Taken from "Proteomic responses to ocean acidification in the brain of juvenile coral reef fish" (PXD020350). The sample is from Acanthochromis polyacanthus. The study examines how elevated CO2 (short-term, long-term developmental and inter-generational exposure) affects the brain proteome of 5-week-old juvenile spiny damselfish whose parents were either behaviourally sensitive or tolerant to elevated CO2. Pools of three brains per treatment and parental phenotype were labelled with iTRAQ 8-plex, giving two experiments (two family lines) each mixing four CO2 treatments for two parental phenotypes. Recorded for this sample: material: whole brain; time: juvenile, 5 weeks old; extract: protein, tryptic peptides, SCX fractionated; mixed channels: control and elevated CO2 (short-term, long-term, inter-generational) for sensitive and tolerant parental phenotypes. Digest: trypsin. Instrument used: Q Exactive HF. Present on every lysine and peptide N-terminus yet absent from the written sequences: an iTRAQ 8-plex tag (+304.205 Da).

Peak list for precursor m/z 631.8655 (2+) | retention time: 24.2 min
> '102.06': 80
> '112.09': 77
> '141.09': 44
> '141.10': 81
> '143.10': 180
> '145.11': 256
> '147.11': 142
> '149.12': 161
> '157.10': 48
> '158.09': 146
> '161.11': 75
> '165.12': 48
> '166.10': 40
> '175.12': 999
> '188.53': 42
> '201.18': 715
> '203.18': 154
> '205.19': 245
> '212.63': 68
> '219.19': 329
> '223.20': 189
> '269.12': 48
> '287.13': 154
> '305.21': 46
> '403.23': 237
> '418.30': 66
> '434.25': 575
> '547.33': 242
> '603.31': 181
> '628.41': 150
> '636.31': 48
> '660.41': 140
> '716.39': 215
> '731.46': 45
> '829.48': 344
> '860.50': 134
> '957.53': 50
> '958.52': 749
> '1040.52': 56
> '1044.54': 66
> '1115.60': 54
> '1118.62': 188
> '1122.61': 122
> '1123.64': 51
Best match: EILAEVER
Reliability: 99%
Close rivals: -
PTMs: only the fixed ones | Elemental formula: C48[13C]7H95N14[15N]O18 | Intensity explained: 45% | Neutral mass: 1261.716 Da | Residues whose order the peaks leave open: V6-E7
Peak annotations: 175.12 y1, 434.25 b1, 829.48 y7, 547.33 b2, 403.23 y3, 716.39 y6, 603.31 y5, 287.13 y2-NH3, 158.09 y1-NH3, 660.41 b3, 860.50 b5, 102.06 immonium E, 112.09 immonium R-NH3, 305.21 whole tag, 731.46 b4